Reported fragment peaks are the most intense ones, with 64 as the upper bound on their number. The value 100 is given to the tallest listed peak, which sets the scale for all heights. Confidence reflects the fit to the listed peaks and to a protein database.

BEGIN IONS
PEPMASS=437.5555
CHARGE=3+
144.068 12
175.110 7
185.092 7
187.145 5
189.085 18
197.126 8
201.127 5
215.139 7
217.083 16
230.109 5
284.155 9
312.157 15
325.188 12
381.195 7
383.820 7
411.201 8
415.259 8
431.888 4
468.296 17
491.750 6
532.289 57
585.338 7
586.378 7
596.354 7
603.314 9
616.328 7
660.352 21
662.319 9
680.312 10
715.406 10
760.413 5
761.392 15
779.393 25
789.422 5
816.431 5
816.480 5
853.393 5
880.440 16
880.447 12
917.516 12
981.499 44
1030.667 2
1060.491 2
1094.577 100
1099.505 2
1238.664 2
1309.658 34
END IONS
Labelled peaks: {"y6": 779.393, "y7": 880.447, "y8": 981.499, "y9": 1094.577, "b2": 217.083, "y5-CH4SO": 616.328, "y5-H2O": 662.319, "y6-CH4SO": 715.406, "y6-H2O": 761.392, "y6-H2O++": 381.195, "b3-H2O": 312.157, "a2": 189.085, "internal TI-CO": 187.145, "internal TI": 215.139, "internal ITTV": 415.259}
Ranking:
1. DTITTVEKEM(ox)K - probable
Mods: oxidation on M10; Chemical formula: C54H95N13O22S; Explained intensity: 48%; Bond coverage: 4 of 10; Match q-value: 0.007; Species: Sus scrofa; Measured neutral mass: 1309.645 Da; Residues whose order the peaks leave open: D1-T2, V6-K11

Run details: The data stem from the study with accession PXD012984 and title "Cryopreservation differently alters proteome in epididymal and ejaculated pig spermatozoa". The sample was sourced from Sus scrofa domesticus. Experimental condition: material: spermatozoa. Digest: trypsin. Mass spectrometer: TripleTOF 5600.